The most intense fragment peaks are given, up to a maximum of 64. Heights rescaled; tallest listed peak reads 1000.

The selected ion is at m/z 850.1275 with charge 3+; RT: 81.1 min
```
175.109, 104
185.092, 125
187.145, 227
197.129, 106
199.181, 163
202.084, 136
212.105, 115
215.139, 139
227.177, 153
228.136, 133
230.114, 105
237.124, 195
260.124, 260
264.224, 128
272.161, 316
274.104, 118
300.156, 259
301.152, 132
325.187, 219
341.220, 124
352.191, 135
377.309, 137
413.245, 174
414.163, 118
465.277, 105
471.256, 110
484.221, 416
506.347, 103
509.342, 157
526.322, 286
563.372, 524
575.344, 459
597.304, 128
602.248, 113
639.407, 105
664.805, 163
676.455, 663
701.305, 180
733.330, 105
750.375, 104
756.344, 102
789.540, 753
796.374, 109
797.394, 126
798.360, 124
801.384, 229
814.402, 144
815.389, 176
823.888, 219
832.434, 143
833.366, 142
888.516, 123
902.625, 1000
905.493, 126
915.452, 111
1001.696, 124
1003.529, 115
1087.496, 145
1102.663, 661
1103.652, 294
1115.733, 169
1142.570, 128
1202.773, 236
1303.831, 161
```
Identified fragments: 264.224 -> y2 +LK(+4.03), 377.309 -> y3 +L, 506.347 -> y4 +E, 563.372 -> y5 +G, 676.455 -> y6 +I, 789.540 -> y7 +I, 902.625 -> y8 +L, 1001.696 -> y9 +V, 1115.733 -> y10 +N, 1202.773 -> y11 +S, 1303.831 -> y12 +T, 272.161 -> b3 +VAT, 471.256 -> b5 +AQ, 701.305 -> b7 +DD, 814.402 -> b8 +I, 915.452 -> b9 +T, 1087.496 -> b11 +GD, 325.187 -> b4-H2O, 796.374 -> b8-H2O, 187.145 -> int IT-CO, 197.129 -> int IT-H2O, 199.181 -> int LI-CO, 202.084 -> int SN, 215.139 -> int IT, 227.177 -> int LI, 260.124 -> int GTT, 274.104 -> int TGD, 300.156 -> int IGE, 301.152 -> int TAQ
Proposed peptide: VATAQDDITGDGTTSNVLIIGELLK(+4.03) (almost certain, 99%)
Theoretical neutral mass: 2547.3581 Da; Mass error: +1.0 ppm; Explained intensity: 53%; Bond coverage: 17 of 24; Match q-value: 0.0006; Neutral mass: 2547.361 Da; Order taken from the database: V1-T3, A4-Q5, G10-D11, G12-T13, L24-K25

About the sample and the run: Taxonomy: Homo sapiens. The sample: strain: HAP1; material: cells; dose: 5 µM; time: 4 hours; extract: diGly (ubiquitin remnant) peptide enrichment. The enzyme used for digestion was trypsin. Acquisition details: instrument Q Exactive Plus, fragmentation HCD.